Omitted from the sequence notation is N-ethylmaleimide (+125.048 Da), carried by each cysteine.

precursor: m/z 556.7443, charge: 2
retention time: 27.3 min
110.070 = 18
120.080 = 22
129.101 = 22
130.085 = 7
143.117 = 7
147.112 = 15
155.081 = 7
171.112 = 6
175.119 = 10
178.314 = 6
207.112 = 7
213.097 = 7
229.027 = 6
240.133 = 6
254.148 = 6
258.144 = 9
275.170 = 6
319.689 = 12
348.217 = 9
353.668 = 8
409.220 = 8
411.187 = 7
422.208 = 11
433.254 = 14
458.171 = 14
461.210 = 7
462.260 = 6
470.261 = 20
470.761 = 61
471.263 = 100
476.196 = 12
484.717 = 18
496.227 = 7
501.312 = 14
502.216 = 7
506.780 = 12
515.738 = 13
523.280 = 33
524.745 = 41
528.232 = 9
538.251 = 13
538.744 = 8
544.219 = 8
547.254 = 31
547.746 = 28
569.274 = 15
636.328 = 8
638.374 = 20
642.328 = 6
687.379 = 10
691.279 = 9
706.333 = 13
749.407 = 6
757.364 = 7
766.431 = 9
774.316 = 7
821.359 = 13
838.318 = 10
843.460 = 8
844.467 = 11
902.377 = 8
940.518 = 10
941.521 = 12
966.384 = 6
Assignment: GSFDHFM(ox)QK
Conf.: confident
Modified residues: oxidation on M7
Chemical formula: C49H69N13O15S
Theoretical neutral mass: 1111.4757 Da
Precursor mass error: -1.5 ppm
Backbone bonds with an ion: 8 of 8
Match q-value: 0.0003
Fragment ions: 524.75: prec-CH4SO++ | 547.75: prec-H2O++ | 129.10: y1-H2O | 120.08: F immonium | 484.72: y7++ | 110.07: H immonium | 569.27: y4 | 147.11: y1 | 706.33: y5 | 821.36: y6 | 476.20: y7-NH3++ | 422.21: y3 | 838.32: b7 | 691.28: b6 | 528.23: y8++ | 258.14: y2-NH3 | 544.22: b5 | 353.67: y5++ | 902.38: b8-CH4SO | 130.09: y1-NH3 | 757.36: y6-CH4SO | 411.19: y6++ | 774.32: b7-CH4SO | 966.38: b8 | 275.17: y2

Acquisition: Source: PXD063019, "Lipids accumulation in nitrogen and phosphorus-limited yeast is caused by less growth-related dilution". The study covers Yarrowia lipolytica and Rhodotorula toruloides. Experimental condition: strain: IFO0880; material: cells; method: label-free data-dependent acquisition, Orbitrap Fusion Lumos. Protein digestion was performed with trypsin. Fragmentation | HCD.